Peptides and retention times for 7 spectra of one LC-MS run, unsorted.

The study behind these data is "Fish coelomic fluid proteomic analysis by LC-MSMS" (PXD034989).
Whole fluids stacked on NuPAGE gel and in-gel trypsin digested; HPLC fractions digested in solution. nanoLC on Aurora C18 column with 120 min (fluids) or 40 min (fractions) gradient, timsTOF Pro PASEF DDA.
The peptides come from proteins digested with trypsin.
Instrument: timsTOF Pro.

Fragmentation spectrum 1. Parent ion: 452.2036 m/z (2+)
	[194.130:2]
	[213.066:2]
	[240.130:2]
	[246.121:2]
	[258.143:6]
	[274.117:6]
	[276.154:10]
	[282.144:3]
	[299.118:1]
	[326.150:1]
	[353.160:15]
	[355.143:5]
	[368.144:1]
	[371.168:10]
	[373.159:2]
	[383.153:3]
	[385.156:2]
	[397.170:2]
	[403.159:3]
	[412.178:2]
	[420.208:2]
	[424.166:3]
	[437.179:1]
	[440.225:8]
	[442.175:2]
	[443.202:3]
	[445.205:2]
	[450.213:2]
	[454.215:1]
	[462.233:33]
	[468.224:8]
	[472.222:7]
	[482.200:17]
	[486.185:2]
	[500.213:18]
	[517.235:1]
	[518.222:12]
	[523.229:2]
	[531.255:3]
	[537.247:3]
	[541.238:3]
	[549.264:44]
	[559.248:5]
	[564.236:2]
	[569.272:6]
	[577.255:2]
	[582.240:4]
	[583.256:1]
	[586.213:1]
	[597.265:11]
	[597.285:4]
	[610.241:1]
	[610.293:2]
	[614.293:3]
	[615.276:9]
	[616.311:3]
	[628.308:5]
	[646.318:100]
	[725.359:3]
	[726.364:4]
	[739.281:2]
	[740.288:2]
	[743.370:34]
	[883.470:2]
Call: C(cam)PPSWEK
Match probability: 99%
Peak identities:
y5: 646.318
y4: 549.264
y6: 743.370
y3: 462.233
int PSWE: 500.213
int PSW-H2O: 353.160
int PPSWE: 597.265
y2: 276.154
int PSW: 371.168
int PPSW: 468.224
y2-H2O: 258.143
int SW: 274.117
b3: 355.143
y5-H2O: 628.308
y4-H2O: 531.255
int SWE: 403.159
b4-H2O: 424.166
int PPS: 282.144
y6-H2O: 725.359
p-H2O^2: 443.202
y3-NH3: 445.205
b6-H2O: 739.281
int SW-CO: 246.121
b4: 442.175
b5-H2O: 610.241
Eluted at 11.2 min

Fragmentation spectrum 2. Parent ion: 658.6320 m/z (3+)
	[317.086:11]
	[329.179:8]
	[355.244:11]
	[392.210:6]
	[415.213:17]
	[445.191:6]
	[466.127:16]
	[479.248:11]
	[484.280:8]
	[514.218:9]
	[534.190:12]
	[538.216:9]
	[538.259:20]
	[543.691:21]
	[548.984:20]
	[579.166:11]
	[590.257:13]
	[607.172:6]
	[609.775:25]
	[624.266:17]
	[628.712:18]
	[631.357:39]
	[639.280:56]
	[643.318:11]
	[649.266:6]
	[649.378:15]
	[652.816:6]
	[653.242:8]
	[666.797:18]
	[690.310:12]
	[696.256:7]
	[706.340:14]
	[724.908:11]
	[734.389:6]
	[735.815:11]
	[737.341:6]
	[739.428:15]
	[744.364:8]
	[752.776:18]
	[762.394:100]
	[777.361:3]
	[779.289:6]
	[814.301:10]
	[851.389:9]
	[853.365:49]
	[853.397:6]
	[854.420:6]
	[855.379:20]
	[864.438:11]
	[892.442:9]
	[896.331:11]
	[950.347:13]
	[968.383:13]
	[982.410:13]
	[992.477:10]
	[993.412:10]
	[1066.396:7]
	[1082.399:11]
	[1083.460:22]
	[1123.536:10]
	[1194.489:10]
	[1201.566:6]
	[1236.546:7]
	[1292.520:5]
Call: VRVEFMETEDVC(cam)SSASK
Match probability: 99%
Peak identities:
b6: 762.394
y6: 639.280
y8: 853.365
b5: 631.357
b10-H2O^2: 609.775
y10: 1083.460
y9: 982.410
y5: 479.248
b3: 355.244
b8: 992.477
y11-H2O: 1194.489
b4: 484.280
b10: 1236.546
y4: 392.210
int TEDV: 445.191
Eluted at 104.9 min

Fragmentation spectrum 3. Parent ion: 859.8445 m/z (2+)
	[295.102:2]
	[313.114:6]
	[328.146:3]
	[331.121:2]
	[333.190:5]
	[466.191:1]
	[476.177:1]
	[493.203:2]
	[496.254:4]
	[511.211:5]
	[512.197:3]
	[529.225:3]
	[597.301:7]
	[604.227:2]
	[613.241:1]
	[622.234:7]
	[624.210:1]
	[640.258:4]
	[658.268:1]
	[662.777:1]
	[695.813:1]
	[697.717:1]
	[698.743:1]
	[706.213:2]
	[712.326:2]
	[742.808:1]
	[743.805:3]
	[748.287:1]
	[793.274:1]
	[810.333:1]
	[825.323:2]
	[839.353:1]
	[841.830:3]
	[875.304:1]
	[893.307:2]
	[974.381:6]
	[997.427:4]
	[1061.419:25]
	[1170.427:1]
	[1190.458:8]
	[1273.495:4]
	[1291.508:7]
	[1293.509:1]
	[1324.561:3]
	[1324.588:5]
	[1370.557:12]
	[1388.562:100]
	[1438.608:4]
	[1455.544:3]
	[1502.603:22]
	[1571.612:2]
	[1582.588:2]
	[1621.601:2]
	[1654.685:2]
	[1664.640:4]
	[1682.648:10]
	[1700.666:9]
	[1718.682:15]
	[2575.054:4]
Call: ESNPTESDM(ox)DTYWK
Match probability: 99%
Peak identities:
y11: 1388.562
y8: 1061.419
y12: 1502.603
p: 1718.682
y11-H2O: 1370.557
y9: 1190.458
y4: 597.301
y10: 1291.508
y7: 974.381
b3-H2O: 313.114
y2: 333.190
b5-H2O: 511.211
y8-CH4SO: 997.427
b6-H2O: 640.258
y12-CH4SO: 1438.608
y10-H2O: 1273.495
y3: 496.254
b5-NH3: 512.197
b5: 529.225
int PTE: 328.146
y11-CH4SO: 1324.561
y13-H2O: 1571.612
y5: 712.326
b3: 331.121
y12-H2O^2: 742.808
b6: 658.268
Eluted at 35.0 min

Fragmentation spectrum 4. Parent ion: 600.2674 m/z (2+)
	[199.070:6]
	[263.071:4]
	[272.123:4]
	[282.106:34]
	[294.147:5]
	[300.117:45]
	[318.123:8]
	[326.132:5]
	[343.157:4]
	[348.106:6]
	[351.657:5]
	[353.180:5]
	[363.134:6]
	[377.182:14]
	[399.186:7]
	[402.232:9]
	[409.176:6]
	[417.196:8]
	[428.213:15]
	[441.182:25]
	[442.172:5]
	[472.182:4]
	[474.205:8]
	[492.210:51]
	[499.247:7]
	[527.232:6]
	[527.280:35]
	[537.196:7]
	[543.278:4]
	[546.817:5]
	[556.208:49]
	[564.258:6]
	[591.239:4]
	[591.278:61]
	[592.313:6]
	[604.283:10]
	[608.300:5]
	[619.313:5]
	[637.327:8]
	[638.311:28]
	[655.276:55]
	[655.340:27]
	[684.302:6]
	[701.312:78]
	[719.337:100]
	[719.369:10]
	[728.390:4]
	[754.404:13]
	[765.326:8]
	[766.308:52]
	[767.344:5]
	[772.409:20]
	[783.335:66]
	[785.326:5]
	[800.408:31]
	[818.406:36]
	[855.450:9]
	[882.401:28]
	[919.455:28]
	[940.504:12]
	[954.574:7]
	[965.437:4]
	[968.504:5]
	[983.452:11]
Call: DTTVQVDM(ox)M(ox)K
Match probability: 99%
Peak identities:
y6-CH4SO: 719.337
y6: 783.335
y5-CH4SO: 591.278
y5: 655.276
y6-NH3: 766.308
y4-CH4SO: 492.210
y4: 556.208
b3-H2O: 300.117
y7-CH4SO: 818.406
y7: 882.401
y8-CH4SO: 919.455
y3: 441.182
y3-CH4SO: 377.182
y8: 983.452
b4: 417.196
y6-H2O: 765.326
b4-H2O: 399.186
b2-H2O: 199.070
y2: 294.147
int QVD: 343.157
y8-H2O: 965.437
Eluted at 14.0 min

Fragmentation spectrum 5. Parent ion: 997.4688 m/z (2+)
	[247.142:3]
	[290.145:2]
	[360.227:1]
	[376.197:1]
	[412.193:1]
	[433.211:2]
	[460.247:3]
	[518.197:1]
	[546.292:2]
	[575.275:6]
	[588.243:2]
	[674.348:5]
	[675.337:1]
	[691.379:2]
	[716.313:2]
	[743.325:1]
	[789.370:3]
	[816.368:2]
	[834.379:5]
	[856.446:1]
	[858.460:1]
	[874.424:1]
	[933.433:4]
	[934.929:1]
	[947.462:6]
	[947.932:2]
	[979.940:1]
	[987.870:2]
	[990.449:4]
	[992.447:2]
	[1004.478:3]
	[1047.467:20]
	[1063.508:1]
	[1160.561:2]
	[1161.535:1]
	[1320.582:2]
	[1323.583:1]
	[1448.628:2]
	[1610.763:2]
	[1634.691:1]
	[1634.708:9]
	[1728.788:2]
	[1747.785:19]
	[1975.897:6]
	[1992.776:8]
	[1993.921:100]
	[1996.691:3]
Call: VFIGEQC(cam)IGGGSDVDGLDR
Match probability: 99%
Peak identities:
p: 1993.921
y11: 1047.467
y17: 1747.785
y16: 1634.708
y5: 575.275
b8: 947.462
b6: 674.348
b7: 834.379
y9: 933.433
y10: 990.449
y4: 460.247
y7: 789.370
b9: 1004.478
b2: 247.142
y14: 1448.628
y14-NH3^2: 716.313
b7-H2O: 816.368
y2: 290.145
b5: 546.292
b13: 1320.582
y12: 1160.561
y18^2: 947.932
b3: 360.227
Eluted at 64.1 min

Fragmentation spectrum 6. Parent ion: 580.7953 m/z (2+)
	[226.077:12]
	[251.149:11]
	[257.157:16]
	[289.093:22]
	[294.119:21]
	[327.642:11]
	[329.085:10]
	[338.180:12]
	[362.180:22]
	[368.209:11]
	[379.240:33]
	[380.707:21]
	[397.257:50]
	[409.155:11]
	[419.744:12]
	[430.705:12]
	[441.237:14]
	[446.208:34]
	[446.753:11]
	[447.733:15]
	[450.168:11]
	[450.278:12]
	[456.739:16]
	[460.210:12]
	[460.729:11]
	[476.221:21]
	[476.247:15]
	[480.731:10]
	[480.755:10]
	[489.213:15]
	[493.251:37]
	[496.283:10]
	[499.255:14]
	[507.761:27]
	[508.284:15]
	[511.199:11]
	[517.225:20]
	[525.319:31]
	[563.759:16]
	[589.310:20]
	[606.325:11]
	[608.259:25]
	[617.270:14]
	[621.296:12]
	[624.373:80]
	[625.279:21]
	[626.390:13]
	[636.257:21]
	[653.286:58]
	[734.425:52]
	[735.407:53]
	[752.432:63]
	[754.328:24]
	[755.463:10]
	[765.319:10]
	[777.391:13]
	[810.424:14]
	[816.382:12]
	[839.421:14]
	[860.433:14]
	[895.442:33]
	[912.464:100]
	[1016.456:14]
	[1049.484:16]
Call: FTC(cam)QVQHIK
Match probability: 99%
Peak identities:
y7: 912.464
y5: 624.373
y6: 752.432
y6-NH3: 735.407
y3: 397.257
int QVQH: 493.251
y7-NH3: 895.442
y4: 525.319
y7^2: 456.739
int TC(cam)QV: 489.213
y4-NH3: 508.284
b3: 409.155
y6-NH3^2: 368.209
Eluted at 12.8 min

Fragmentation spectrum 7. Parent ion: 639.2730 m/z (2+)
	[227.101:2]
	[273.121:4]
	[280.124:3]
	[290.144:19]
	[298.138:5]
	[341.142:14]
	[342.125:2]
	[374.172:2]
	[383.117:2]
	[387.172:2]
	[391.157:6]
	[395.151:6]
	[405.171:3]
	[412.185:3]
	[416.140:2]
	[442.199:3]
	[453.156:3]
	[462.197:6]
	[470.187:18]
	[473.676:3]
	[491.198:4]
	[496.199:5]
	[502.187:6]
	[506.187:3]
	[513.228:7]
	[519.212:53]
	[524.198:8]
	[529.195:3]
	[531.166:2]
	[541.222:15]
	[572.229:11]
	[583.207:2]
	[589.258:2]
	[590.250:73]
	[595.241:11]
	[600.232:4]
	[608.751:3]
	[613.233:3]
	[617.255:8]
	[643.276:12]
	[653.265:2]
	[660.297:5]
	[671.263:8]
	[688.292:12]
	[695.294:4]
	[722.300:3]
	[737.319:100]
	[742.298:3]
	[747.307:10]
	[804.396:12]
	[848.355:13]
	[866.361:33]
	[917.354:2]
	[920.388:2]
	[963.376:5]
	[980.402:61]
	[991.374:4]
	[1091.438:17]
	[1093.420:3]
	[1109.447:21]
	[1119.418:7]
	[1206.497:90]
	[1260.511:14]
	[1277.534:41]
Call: APENEFAGGDDR
Match probability: 99%
Peak identities:
y7: 737.319
y11: 1206.497
y6: 590.250
y9: 980.402
y5: 519.212
p: 1277.534
y8: 866.361
y10: 1109.447
y2: 290.144
int PENE: 470.187
y10-H2O: 1091.438
b5: 541.222
int PEN: 341.142
y8-H2O: 848.355
b6: 688.292
y11-NH3^2: 595.241
int PENEF: 617.255
b5-NH3: 524.198
b6-NH3: 671.263
a5: 513.228
y5-NH3: 502.187
y4: 462.197
int NEF: 391.157
b4-NH3: 395.151
b3: 298.138
a6: 660.297
y9-NH3: 963.376
y2-NH3: 273.121
b7-NH3: 742.298
b4: 412.185
y3: 405.171
int PE: 227.101
Eluted at 17.6 min